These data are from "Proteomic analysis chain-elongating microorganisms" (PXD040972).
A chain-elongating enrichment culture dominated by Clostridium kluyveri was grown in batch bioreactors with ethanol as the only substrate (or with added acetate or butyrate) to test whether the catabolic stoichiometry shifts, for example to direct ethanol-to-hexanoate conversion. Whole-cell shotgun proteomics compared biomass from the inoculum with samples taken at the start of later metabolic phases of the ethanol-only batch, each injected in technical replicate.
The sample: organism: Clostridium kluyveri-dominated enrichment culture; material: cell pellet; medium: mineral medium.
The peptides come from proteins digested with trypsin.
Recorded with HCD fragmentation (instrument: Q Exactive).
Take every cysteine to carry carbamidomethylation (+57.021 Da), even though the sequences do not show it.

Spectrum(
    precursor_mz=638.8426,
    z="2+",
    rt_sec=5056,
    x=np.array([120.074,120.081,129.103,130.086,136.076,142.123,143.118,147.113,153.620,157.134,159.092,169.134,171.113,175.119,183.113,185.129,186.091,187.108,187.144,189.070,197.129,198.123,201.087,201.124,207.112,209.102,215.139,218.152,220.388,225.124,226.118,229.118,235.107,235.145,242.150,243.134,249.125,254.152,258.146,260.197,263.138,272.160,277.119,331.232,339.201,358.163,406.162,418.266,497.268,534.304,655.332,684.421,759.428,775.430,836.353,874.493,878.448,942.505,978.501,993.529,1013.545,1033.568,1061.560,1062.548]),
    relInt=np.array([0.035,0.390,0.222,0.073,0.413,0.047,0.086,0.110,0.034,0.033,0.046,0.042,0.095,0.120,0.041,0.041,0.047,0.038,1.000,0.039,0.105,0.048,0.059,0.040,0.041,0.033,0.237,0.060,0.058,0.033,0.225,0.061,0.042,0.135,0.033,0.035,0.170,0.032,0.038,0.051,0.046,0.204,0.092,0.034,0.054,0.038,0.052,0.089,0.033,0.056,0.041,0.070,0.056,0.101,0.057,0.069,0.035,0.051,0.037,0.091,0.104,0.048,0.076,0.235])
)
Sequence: TIGMVELN(deam)SIAK - 0.95
PTMs: deamidation on N8 | Formula: C55H97N13O19S | Monoisotopic mass: 1275.6744 Da | Precursor mass error: -3.0 ppm | Intensity explained: 42% | Neutral mass: 1275.671 Da
Peak annotations:
187.144: a2
215.139: b2
1062.548: y10
129.103: y1-H2O
272.160: b3
147.113: y1
197.129: b2-H2O
775.430: y7
418.266: y4
130.086: y1-NH3
874.493: y8
218.152: y2
201.124: y2-NH3
358.163: ELN(deam) internal
331.232: y3
254.152: b3-H2O